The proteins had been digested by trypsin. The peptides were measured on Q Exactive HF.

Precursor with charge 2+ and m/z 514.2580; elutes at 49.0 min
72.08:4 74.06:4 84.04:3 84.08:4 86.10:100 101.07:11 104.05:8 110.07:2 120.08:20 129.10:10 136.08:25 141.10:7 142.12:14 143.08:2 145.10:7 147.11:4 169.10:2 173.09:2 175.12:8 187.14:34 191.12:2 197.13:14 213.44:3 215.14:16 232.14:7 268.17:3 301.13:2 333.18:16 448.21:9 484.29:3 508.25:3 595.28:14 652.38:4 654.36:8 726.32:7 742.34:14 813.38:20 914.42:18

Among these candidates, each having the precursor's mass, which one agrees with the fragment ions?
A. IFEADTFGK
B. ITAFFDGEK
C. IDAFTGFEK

B, namely ITAFFDGEK.

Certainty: high
Fragment ions: immonium T (74.06) | immonium E-H2O (84.04) | immonium K-NH3 (84.08) | immonium L/I (86.10) | immonium F (120.08) | y1-H2O+ (129.10) | int. TA-CO (145.10) | y1+ (147.11) | int. TA (173.09) | a2+ (187.14) | b2-H2O+ (197.13) | b2+ (215.14) | b3-H2O+ (268.17) | y3+ (333.18) | y4+ (448.21) | y5+ (595.28) | y6+ (742.34) | y7+ (813.38) | y8+ (914.42)